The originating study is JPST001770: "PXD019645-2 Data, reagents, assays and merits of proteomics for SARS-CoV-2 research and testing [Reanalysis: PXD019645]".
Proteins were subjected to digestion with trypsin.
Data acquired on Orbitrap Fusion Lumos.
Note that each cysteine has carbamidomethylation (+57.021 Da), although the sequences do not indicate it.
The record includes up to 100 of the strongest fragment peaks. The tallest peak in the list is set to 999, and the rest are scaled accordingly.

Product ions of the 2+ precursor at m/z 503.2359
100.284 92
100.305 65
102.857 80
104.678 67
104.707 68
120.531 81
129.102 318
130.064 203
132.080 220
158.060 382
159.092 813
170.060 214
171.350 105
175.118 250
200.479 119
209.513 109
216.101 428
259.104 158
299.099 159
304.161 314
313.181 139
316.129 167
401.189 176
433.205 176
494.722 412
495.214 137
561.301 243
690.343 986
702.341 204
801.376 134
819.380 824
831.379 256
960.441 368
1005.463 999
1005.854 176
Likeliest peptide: WEEKEER
Match confidence: 99%
Share of listed intensity explained: 57%; Bond coverage: 6 of 6; Residues whose order the peaks leave open: none
What each peak is:
175.118  y1
304.161  y2
433.205  y3
561.301  y4
690.343  y5
819.380  y6
316.129  b2
801.376  y6-H2O
401.189  y6-H2O^2+
494.722  prec-NH3^2+
1005.463  prec
159.092  immonium W